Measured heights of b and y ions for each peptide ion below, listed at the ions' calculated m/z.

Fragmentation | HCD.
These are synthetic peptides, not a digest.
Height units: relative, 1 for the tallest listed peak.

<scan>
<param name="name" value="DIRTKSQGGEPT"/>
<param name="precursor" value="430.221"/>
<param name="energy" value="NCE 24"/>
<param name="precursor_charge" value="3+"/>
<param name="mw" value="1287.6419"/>
<peak_mz>120.066 217.118 229.118 351.201 385.219 415.230 472.251 486.267 536.773 585.299 614.362</peak_mz>
<intensity>0.03 0.24 0.02 0.01 0.05 0.02 0.08 0.02 1.00 0.12 0.04</intensity>
<annotation>"y1" "y2" "b2" "b6^2+" "b3" "b7^2+" "b9^2+" "b4" "b10^2+" "b11^2+" "b5"</annotation>
</scan>

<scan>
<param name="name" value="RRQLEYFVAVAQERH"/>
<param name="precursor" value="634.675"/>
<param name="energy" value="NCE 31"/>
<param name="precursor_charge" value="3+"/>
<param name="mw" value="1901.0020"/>
<peak_mz>156.077 157.108 221.138 312.178 313.210 320.662 342.201 370.196 405.714 423.733 441.220 497.267 546.801 569.279 582.320 631.854 640.316 667.372 731.402 739.385 795.923 810.422 909.490 993.526 1056.558 1219.622 1461.796</peak_mz>
<intensity>1.00 0.03 0.09 0.22 0.05 0.08 0.62 0.11 0.12 0.25 0.12 0.88 0.80 0.29 0.83 0.45 0.74 0.26 0.18 0.51 0.48 0.86 0.28 0.08 0.08 0.12 0.06</intensity>
<annotation>"y1" "b2^2+" "b3^2+" "y2" "b2" "y5^2+" "b5^2+" "y6^2+" "y7^2+" "b6^2+" "y3" "b7^2+" "b8^2+" "y4" "b9^2+" "b10^2+" "y5" "b11^2+" "b12^2+" "y6" "b13^2+" "y7" "y8" "b7" "y9" "y10" "b12"</annotation>
</scan>

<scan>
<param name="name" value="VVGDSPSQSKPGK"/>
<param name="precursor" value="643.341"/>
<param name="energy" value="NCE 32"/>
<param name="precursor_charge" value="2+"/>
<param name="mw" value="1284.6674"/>
<peak_mz>147.113 199.144 204.134 256.166 301.187 366.206 371.193 414.732 429.282 458.248 515.762 516.314 544.273 593.807 644.373 731.405 770.368 828.457 857.400 915.489 985.495 1030.516 1087.538 1186.606</peak_mz>
<intensity>0.04 0.60 0.07 0.09 0.61 0.01 0.13 0.25 0.08 0.25 0.05 0.12 0.45 0.36 0.04 0.10 0.04 0.64 0.02 0.37 0.04 0.09 1.00 0.04</intensity>
<annotation>"y1" "b2" "y2" "b3" "y3" "y7^2+" "b4" "y8^2+" "y4" "y9^2+" "y10^2+" "y5" "y11^2+" "y12^2+" "y6" "y7" "b8" "y8" "b9" "y9" "b10" "y10" "y11" "y12"</annotation>
</scan>

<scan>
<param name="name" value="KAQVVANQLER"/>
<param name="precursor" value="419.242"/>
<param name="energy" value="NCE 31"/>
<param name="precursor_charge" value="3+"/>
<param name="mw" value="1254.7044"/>
<peak_mz>175.119 200.139 209.126 263.671 304.162 328.198 356.211 415.230 417.246 427.266 526.335 528.793 545.304 597.372 659.347 711.415 730.384 839.473</peak_mz>
<intensity>0.28 0.17 0.02 0.08 0.51 0.25 0.04 0.11 0.72 1.00 0.42 0.08 0.30 0.26 0.26 0.08 0.28 0.04</intensity>
<annotation>"y1" "b2" "y3^2+" "b5^2+" "y2" "b3" "b7^2+" "y7^2+" "y3" "b4" "b5" "y9^2+" "y4" "b6" "y5" "b7" "y6" "b8"</annotation>
</scan>